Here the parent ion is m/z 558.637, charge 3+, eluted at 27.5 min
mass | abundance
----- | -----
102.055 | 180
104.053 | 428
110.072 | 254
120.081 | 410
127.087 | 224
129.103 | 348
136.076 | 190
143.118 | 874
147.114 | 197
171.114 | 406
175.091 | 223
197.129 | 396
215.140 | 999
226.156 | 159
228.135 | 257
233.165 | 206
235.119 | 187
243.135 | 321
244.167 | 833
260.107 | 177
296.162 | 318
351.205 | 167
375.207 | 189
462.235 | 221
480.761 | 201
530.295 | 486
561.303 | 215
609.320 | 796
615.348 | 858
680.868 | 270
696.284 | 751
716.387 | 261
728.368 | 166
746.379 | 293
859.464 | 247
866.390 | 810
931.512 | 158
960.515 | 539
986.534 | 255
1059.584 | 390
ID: ELAMGIVTLHPHMPK
P(correct): 99%
Next best: none in contention
Formula: C75H124N20O19S2
Explained intensity: 69%
Bonds covered: 11 of 14
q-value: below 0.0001
Protein: Menaquinol oxidoreductase (C3Y92_18535, A0A4P6HPB2)
Stretches of unproven order: E1-L2, G5-I6, P11-H12
Labelled peaks:
- y1, 147.114
- y2, 244.167
- y3, 375.207
- y5, 609.320
- y6, 746.379
- y7, 859.464
- y8, 960.515
- y8 2+, 480.761
- y9, 1059.584
- y9 2+, 530.295
- y11 2+, 615.348
- y12 2+, 680.868
- y13 2+, 716.387
- b2, 243.135
- y1-H2O, 129.103
- y2-H2O, 226.156
- b3-H2O, 296.162
- a1, 102.055
- a2, 215.140
- int GI-CO, 143.118
- int GI, 171.114
- int HP, 235.119
- int AMG, 260.107
- M immonium, 104.053
- H immonium, 110.072

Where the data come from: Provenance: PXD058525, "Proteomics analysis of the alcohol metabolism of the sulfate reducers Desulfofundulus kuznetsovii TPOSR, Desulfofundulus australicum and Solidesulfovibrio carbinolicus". Sample conditions: material: cells; genotype: wild type; treatment: electron donor: methanol; dose: 20 mM; medium: sulfate basal medium with cobalt and vitamin B12; time: mid-exponential phase. Digestion enzyme: trypsin. Measured on Orbitrap Exploris 480 (HCD).